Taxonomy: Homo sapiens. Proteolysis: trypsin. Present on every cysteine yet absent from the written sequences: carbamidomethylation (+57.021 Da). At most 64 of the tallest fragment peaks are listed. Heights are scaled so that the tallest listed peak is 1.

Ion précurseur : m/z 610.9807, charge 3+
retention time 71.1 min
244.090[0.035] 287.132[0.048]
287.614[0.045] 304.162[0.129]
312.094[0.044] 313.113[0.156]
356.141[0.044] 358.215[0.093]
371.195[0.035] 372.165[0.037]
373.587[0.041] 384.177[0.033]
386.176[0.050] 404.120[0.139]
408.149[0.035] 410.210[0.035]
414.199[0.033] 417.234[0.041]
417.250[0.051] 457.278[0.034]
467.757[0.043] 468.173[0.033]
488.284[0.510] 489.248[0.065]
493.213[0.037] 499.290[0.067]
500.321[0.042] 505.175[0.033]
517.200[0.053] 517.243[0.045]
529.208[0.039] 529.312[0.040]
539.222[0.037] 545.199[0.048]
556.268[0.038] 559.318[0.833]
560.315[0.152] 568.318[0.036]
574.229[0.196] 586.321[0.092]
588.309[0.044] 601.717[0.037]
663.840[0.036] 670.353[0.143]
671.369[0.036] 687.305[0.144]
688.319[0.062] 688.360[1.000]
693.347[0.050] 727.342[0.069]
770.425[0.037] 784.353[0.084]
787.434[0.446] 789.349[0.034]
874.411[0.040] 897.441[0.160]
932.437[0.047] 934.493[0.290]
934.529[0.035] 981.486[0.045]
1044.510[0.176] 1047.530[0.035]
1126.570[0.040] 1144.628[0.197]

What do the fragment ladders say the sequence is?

The precursor at m/z 610.9807 with charge 3+ has a neutral mass of 1829.920 Da.

The y ions, taken from the C-terminus, build up from water plus a proton (19.018):
y2 304.162: +285.144 = a gap that could be E + R, or V + W
y3 417.250: +113.088 = L/I
y4 488.284: +71.034 = A
y5 559.318: +71.034 = A
y6 688.360: +129.042 = E
y7 787.434: +99.074 = V
y8 934.493: +147.059 = F
y10 1144.628: +210.135 = a gap that could be L/I + P
The whole peptide (MH+) lies 686.30 above the last y ion, matching a gap, not read here

b ladder (N-terminus first), start = proton (1.007):
b? 414.199: +413.192 = a gap, not read here
b? 574.229: +160.030 = C(+57.02)
b? 687.305: +113.076 = L/I
b? 784.353: +97.048 = P
b? 897.441: +113.088 = L/I
b? 1044.510: +147.069 = F

From these steps alone: (413.192 Da)CLPLFVEAAL(285.144 Da). L is written for L/I.

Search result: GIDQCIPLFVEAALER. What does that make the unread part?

GIDQ accounts for the 413.192 gap (calc. 413.191).
ER accounts for the 285.144 gap (calc. 285.144).
Calculated mass 1829.935 Da; observed 1829.920 Da.

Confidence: high, 99%
Fragment assignments: 244.09 DQ internal; 287.13 y_2-NH3; 304.16 y_2; 404.12 DQC internal; 414.20 b_4; 417.25 y_3; 457.28 PLFV internal; 467.76 y_8²⁺; 488.28 y_4; 559.32 y_5; 574.23 b_5; 586.32 PLFVE internal; 670.35 y_6-H2O; 687.31 b_6; 688.36 y_6; 784.35 b_7; 787.43 y_7; 897.44 b_8; 934.49 y_8; 1044.51 b_9; 1126.57 b_10-NH3; 1144.63 y_10